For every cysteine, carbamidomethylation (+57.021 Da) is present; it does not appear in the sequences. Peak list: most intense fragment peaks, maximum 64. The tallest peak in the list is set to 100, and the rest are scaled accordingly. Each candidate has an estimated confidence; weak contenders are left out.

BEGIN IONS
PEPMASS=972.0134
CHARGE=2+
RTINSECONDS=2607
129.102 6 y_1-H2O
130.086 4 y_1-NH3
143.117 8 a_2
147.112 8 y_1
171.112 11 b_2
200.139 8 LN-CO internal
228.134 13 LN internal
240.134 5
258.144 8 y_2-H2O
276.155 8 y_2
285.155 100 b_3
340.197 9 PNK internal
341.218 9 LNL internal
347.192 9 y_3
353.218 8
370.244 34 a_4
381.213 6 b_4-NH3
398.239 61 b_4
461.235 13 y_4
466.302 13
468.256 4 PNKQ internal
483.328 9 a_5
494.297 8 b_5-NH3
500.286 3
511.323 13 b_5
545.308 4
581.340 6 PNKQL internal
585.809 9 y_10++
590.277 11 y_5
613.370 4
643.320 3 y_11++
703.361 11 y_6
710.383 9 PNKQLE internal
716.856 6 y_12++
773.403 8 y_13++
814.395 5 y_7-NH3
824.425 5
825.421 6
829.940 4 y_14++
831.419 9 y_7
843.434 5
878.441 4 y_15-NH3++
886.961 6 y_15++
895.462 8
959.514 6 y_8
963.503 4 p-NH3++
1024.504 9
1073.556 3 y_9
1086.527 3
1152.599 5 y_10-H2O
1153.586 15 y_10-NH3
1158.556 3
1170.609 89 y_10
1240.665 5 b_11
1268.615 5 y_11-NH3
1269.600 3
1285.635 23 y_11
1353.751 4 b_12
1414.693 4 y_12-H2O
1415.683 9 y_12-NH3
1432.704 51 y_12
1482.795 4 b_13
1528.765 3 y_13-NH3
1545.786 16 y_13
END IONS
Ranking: {"GLNLIFDPNKQLENAEK": "very high, 99%"}
Mass error: -1.9 ppm
Explained intensity: 90%
Bonds covered: 15 of 16
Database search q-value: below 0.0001
Neutral mass: 1942.012 Da
Residues whose order the peaks leave open: G1-L2

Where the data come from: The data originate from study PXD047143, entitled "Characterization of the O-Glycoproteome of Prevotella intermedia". Sampled organism(s): Prevotella intermedia ATCC 25611 = DSM 20706. Sample details: strain: ATCC 25611. Proteins were cut into peptides with trypsin. Instrument of acquisition: Orbitrap Fusion Lumos.